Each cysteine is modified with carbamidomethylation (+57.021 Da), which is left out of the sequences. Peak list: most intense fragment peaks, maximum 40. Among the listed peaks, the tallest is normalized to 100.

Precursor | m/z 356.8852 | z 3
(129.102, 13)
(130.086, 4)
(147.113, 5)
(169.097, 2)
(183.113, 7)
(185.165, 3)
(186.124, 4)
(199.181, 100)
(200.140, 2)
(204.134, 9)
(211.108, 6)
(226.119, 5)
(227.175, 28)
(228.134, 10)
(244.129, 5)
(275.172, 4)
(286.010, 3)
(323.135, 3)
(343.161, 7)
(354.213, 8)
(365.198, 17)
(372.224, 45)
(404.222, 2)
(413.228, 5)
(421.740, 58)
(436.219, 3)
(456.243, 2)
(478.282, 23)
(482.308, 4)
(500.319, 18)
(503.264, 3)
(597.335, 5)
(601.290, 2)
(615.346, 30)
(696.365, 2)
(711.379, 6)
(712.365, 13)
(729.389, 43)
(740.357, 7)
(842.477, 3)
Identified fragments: 129.10 = y1-18, 130.09 = y1-17, 147.11 = y1, 169.10 = internal PA, 186.12 = y2-18, 199.18 = a2, 200.14 = internal LN-28, 204.13 = y2, 226.12 = internal PAG, 227.18 = b2, 228.13 = internal LN, 244.13 = internal DK, 275.17 = y3, 343.16 = internal LND, 354.21 = y4-18, 365.20 = y7(2+), 372.22 = y4, 413.23 = y8-17(2+), 421.74 = y8(2+), 456.24 = internal LLND, 478.28 = y9(2+), 500.32 = y5, 597.34 = y6-18, 615.35 = y6, 711.38 = y7-18, 712.37 = y7-17, 729.39 = y7, 842.48 = y8
Suggested sequence: LLLNDKPAGK, 0.99
PTMs: none; Elemental formula: C48H85N13O14; Error: -0.1 ppm; Explained intensity: 91%; Taxon: Homo sapiens; Observed mass: 1067.634 Da

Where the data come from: The sample derives from Homo sapiens. The method of fragmentation was HCD.